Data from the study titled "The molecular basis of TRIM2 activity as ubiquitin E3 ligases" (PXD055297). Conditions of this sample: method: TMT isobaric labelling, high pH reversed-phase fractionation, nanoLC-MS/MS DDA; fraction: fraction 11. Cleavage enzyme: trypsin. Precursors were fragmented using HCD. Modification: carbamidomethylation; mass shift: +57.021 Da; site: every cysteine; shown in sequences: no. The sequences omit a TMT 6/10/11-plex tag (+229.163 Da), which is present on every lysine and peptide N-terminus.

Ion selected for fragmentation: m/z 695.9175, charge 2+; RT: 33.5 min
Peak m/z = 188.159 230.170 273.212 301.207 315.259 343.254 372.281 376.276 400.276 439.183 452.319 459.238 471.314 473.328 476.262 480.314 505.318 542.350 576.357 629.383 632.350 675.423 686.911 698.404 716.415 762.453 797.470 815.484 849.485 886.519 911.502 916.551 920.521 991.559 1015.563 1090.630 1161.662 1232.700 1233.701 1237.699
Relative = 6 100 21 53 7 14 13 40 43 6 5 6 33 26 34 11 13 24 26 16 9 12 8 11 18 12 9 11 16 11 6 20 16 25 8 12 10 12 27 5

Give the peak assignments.
376.276 y1 | 505.318 y2 | 576.357 y3 | 675.423 y4 | 762.453 y5 | 849.485 y6 | 920.521 y7 | 991.559 y8 | 1090.630 y9 | 301.207 b1 | 400.276 b2 | 471.314 b3 | 542.350 b4 | 629.383 b5 | 716.415 b6 | 815.484 b7 | 886.519 b8 | 1015.563 b9 | 698.404 b6-H2O | 797.470 b7-H2O | 273.212 a1 | 372.281 a2 | 686.911 prec-H2O++ | 230.170 intact tag

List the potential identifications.
#1 AVAASSVAEK, firm

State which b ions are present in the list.
b1, b2, b3, b4, b5, b6, b7, b8 and b9.

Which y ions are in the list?
y1, y2, y3, y4, y5, y6, y7, y8 and y9.

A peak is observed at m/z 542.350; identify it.
m/z: 542.350 | Ion: b4 | Description: the first 4 residues (AVAA), charge 1+